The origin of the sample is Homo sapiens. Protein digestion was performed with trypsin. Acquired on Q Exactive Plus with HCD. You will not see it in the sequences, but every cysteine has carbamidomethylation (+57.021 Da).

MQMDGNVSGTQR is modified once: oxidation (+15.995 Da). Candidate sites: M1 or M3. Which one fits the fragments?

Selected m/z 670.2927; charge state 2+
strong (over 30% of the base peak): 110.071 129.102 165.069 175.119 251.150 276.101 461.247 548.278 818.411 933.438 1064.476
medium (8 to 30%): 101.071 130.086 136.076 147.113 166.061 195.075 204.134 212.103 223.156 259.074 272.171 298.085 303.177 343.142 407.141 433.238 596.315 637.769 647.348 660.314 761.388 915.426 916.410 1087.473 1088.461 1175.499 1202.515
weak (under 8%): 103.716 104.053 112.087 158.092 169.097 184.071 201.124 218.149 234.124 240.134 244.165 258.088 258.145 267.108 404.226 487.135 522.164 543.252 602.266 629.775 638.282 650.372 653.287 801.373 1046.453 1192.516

Evidence: b2 at 276.101 and y10 at 1064.476. Fits M1. Does not fit M3. Site = M1; peptide = M(ox)QMDGNVSGTQR.

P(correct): 0.99
Labelled peaks: 101.071 -> immonium Q; 104.053 -> immonium M; 112.087 -> immonium R-NH3; 158.092 -> y1-NH3; 175.119 -> y1; 212.103 -> b2-CH4SO; 258.088 -> b2-H2O; 259.074 -> b2-NH3; 276.101 -> b2; 303.177 -> y2; 343.142 -> b3-CH4SO; 404.226 -> y3; 407.141 -> b3; 461.247 -> y4; 522.164 -> b4; 548.278 -> y5; 647.348 -> y6; 761.388 -> y7; 818.411 -> y8; 915.426 -> y9-H2O; 916.410 -> y9-NH3; 933.438 -> y9; 1064.476 -> y10; 1175.499 -> y11-NH3